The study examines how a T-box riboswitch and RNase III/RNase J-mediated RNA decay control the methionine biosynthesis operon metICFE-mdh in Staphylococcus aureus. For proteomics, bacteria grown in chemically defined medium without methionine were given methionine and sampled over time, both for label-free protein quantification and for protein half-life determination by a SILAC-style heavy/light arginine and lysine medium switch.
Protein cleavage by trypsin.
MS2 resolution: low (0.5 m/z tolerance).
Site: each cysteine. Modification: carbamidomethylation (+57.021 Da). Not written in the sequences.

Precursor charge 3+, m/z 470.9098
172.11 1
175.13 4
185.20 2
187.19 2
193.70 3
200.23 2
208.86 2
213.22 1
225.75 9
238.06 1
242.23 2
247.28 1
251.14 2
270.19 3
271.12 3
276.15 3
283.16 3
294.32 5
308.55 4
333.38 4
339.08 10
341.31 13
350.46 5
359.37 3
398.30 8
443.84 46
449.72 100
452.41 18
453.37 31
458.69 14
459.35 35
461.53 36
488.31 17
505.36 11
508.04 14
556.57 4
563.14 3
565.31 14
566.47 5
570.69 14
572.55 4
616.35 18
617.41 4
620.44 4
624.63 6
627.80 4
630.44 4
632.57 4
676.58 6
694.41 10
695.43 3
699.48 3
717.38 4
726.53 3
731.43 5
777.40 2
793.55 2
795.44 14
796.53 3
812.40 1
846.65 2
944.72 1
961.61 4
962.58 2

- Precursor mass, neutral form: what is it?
  Neutral mass = 3 × (m/z − 1.00728) = 1409.708 Da.

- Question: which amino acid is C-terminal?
  R = arginine.

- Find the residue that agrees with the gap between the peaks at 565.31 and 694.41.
  For a gap of 129.10, the match is glutamate (E), with residue mass 129.04.

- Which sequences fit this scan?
  RLAFQTEDM(ox)KR
P(correct): 99%

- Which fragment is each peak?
  175.13 y1, 225.75 y3²⁺, 270.19 b2, 283.16 y4²⁺, 341.31 b3, 359.37 b6²⁺, 398.30 y6²⁺, 453.37 y7-H2O²⁺, 488.31 b4, 565.31 y4, 566.47 y4 isotope, 616.35 b5, 617.41 b5 isotope, 627.80 y10²⁺, 694.41 y5, 695.43 y5 isotope, 699.48 b6-H2O, 717.38 b6, 777.40 y6-H2O, 795.44 y6, 796.53 y6 isotope, 961.61 b8, 962.58 b8 isotope

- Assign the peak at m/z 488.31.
  mz=488.31; ion=b4; description=the first 4 residues (RLAF), charge 1+

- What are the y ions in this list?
  y1, y3, y4, y5, y6 and y10.

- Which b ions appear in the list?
  b2, b3, b4, b5, b6 and b8.

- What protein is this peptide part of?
  Uncharacterized protein (NWMN_1102, A0A0H3KFX5), residues 113 to 123.